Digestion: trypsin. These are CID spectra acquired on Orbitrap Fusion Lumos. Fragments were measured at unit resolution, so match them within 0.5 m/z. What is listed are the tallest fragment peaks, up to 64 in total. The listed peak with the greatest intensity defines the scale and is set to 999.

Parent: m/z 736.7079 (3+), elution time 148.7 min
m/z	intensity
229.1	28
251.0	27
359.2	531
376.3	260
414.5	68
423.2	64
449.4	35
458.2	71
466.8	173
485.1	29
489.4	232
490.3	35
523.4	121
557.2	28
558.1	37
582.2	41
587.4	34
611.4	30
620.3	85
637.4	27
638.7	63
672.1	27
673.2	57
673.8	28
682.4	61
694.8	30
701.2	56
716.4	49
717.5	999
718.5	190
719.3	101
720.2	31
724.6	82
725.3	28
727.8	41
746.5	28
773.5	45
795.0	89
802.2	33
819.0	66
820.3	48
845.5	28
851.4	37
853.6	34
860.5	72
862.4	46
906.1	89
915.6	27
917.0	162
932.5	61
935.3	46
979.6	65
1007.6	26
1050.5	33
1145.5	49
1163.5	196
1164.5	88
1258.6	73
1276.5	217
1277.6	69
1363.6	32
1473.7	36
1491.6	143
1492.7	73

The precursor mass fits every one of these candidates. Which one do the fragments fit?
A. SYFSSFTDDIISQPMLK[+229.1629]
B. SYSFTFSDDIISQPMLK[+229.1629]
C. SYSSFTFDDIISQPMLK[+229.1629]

Chosen: A (SYFSSFTDDIISQPMLK[+229.1629]). The number of matched b and y ions is 26 for A, 23 for B and 23 for C.

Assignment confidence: 99%
Annotated peaks:
251.0  b2
359.2  y4++ or y1-NH3
376.3  y1
423.2  y5++
466.8  y6++
485.1  b4
489.4  y2
490.3  y2 iso1
523.4  y7++
582.2  b10++
620.3  y3
637.4  y9++
638.7  b11++
682.4  b12++
694.8  y10++
701.2  b6-H2O
717.5  y4
718.5  y4 iso1
746.5  b13++
795.0  b14++
802.2  b7-H2O
819.0  y12++
845.5  y5
851.4  b15-H2O++
860.5  b15++
862.4  y13++
906.1  y14++
915.6  y6-NH3
917.0  b16++
932.5  y6
935.3  b8
979.6  y15++
1050.5  b9
1145.5  b10-H2O
1163.5  b10
1164.5  b10 iso1
1258.6  b11-H2O
1276.5  b11
1277.6  b11 iso1
1363.6  b12
1473.7  b13-H2O
1491.6  b13
1492.7  b13 iso1